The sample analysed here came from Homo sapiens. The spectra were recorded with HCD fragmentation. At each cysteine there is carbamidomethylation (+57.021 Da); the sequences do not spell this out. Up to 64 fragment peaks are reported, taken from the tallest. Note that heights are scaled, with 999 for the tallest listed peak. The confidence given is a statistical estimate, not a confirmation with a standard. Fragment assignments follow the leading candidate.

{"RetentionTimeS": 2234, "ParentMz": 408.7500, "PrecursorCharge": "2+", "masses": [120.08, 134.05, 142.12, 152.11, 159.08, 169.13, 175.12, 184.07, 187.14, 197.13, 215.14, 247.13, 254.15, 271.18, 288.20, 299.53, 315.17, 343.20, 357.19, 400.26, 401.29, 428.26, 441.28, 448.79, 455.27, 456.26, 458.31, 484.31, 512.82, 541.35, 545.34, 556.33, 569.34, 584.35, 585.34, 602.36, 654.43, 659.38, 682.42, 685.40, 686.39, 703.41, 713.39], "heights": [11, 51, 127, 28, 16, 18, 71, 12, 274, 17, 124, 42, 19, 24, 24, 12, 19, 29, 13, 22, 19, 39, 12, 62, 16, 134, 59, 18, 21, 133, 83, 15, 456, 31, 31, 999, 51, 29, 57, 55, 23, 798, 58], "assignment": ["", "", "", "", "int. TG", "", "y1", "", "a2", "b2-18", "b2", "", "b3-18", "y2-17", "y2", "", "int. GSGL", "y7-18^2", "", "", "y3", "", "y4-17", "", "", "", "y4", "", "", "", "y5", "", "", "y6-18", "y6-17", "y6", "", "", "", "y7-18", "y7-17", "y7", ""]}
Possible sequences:
1) ITGSGLLR (confidence 0.99)
Modifications: none | Elemental formula: C35H65N11O11 | Monoisotopic mass: 815.4865 Da | Bond coverage: 7 of 7 | Protein match: Persulfide dioxygenase ETHE1, mitochondrial (ETHE1, O95571) | Taxon: Homo sapiens | Order taken from the database: none